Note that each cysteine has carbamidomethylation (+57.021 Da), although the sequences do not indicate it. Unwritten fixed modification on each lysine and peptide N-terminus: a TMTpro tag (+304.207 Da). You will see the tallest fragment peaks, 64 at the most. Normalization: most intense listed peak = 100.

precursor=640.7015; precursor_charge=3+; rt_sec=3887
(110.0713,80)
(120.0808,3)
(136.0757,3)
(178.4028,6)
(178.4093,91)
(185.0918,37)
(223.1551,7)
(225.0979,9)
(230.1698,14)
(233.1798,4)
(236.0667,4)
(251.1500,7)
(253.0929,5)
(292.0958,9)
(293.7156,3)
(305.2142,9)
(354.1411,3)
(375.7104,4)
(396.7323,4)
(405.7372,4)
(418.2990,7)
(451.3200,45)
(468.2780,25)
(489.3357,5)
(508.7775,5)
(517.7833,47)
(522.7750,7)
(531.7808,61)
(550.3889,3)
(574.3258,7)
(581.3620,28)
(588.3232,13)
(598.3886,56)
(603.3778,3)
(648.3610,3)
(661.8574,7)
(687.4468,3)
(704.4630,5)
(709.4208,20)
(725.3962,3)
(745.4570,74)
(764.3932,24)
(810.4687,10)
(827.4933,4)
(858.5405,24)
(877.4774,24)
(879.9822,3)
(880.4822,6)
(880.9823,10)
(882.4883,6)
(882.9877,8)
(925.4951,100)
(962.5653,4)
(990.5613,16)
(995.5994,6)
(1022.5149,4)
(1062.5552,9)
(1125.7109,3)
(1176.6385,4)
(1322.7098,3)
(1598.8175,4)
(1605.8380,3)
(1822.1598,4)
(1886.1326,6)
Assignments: 451.3200 y(1) +K, 598.3886 y(2) +F, 745.4570 y(3) +F, 858.5405 y(4) +L, 995.5994 y(5) +H, 468.2780 b(1) +Y, 581.3620 b(2) +I, 709.4208 b(3) +Q, 810.4687 b(4) +T, 925.4951 b(5) +D, 1062.5552 b(6) +H, 531.7808 b(6)++, 588.3232 b(7)++ +L, 1322.7098 b(8) +F, 661.8574 b(8)++, 522.7750 b(6)-H2O++, 223.1551 int. HL-CO, 225.0979 int. DH-CO, 251.1500 int. HL, 253.0929 int. DH, 354.1411 int. TDH, 110.0713 imm(H), 120.0808 imm(F), 136.0757 imm(Y), 305.2142 cleaved tag
Sequence: YIQTDHLFFK [99%]
Chemical formula: C80[13C]14H140N16[15N]4O22 | Theoretical neutral mass: 1919.0802 Da | Matched intensity: 60% | Bonds covered: 9 of 9 | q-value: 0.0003 | Protein: Disintegrin and metalloproteinase domain-containing protein 10 (ADAM10, O14672) | Position in protein: 225-234 | Stretches of unproven order: none

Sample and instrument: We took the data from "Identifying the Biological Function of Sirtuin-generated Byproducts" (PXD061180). Sample: Homo sapiens. Conditions of this sample: strain: HCT116; material: cell lysate; extract: soluble fraction after 48-58 °C heat gradient; multiplexed treatments: water control, O-acetyl-ADP-ribose, ADP-ribose, nicotinamide, NAD, AMP (1 mM each). The proteins underwent trypsin digestion. The instrument was Orbitrap Fusion Lumos, and the fragmentation method was HCD.